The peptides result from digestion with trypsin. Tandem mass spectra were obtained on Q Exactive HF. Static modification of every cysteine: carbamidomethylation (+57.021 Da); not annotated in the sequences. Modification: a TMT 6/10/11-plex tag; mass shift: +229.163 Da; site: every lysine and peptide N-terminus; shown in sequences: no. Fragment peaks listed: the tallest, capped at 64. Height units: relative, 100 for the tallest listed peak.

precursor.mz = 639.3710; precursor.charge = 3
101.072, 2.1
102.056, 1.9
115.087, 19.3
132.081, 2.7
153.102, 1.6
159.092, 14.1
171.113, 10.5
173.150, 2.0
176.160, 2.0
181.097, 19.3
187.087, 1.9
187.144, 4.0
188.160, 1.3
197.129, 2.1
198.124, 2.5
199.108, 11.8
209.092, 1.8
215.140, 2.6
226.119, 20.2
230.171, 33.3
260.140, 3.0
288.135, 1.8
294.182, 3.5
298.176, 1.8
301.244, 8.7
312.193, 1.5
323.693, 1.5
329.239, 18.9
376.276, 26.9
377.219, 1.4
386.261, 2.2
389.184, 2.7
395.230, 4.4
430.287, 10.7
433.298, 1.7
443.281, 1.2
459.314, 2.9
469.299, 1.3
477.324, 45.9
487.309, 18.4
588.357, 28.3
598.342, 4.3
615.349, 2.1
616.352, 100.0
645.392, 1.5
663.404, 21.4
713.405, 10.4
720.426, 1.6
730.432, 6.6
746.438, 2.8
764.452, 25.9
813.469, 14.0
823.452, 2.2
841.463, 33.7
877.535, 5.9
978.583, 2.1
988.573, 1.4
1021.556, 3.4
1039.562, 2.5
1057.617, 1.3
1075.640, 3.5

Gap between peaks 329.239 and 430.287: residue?
Observed difference: 101.048. Matching residue: threonine (T). Residue mass: 101.048.

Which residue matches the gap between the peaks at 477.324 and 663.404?
Spacing 186.080 -> tryptophan (W), residue mass 186.079.

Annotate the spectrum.
mz,ion
101.072,immonium Q
102.056,immonium E
159.092,immonium W
171.113,internal PT-CO
181.097,internal PT-H2O
187.144,internal TI-CO
197.129,internal TI-H2O
198.124,internal PQ-CO
199.108,internal PT
215.140,internal TI
226.119,internal PQ
230.171,cleaved tag
260.140,internal TW-CO
288.135,internal TW
294.182,internal PTI-H2O
301.244,a1
312.193,internal PTI
323.693,y3-NH3^2
329.239,b1
376.276,y1
389.184,internal TWT
430.287,b2
459.314,a3
469.299,b3-H2O
477.324,y2
487.309,b3
588.357,a4
598.342,b4-H2O
616.352,b4
645.392,y3-H2O
663.404,y3
713.405,b5
746.438,y4-H2O
764.452,y4
813.469,a6
823.452,b6-H2O
841.463,b6
877.535,y5
978.583,y6
1021.556,b8-H2O
1039.562,b8
1057.617,y7-H2O
1075.640,y7

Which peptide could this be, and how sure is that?
VTGEPQPTITWTK 99%

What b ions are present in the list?
b1, b2, b3, b4, b5, b6 and b8.

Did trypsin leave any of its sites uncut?
There are none.

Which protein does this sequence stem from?
Titin (Ttn, A2ASS6), residues 34664 to 34676.

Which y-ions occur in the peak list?
y1, y2, y3, y4, y5, y6 and y7.